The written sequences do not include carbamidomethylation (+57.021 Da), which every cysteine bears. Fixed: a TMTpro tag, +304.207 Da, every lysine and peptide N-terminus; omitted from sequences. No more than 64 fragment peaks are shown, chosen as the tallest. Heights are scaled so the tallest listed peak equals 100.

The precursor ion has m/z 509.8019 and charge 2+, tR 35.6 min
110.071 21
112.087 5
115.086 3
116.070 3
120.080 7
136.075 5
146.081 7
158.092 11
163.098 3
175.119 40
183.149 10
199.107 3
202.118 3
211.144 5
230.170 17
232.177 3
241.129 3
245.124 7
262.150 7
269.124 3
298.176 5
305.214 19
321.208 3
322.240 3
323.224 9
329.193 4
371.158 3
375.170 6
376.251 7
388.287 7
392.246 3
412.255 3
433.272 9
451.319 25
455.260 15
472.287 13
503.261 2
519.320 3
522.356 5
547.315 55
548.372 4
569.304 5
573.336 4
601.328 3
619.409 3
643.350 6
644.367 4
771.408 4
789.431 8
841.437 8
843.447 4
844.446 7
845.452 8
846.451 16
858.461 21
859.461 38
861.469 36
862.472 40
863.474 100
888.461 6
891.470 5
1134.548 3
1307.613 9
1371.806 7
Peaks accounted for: 175.119 (y1 +R), 262.150 (y2 +S), 472.287 (y4 +PI), 643.350 (y6 +GN), 376.251 (b1 +A), 433.272 (b2 +G), 547.315 (b3 +N), 644.367 (b4 +P), 158.092 (y1-NH3), 245.124 (y2-NH3), 455.260 (y4-NH3), 569.304 (y5-NH3), 519.320 (a3), 269.124 (int. GNP), 298.176 (int. PIS), 112.087 (R-NH3 immonium), 305.214 (cleaved tag)
Call: AGNPISR (about even); else AGNPLSR (about even)
These differ only by I and L, which have the same mass.

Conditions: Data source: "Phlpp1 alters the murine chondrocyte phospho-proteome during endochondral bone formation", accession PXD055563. The sample analysed here came from Mus musculus. Conditions of this sample: material: chondrocytes; extract: total protein (unenriched); fraction: 12. Proteolysis was carried out with trypsin. Spectra were acquired on Orbitrap Fusion Lumos.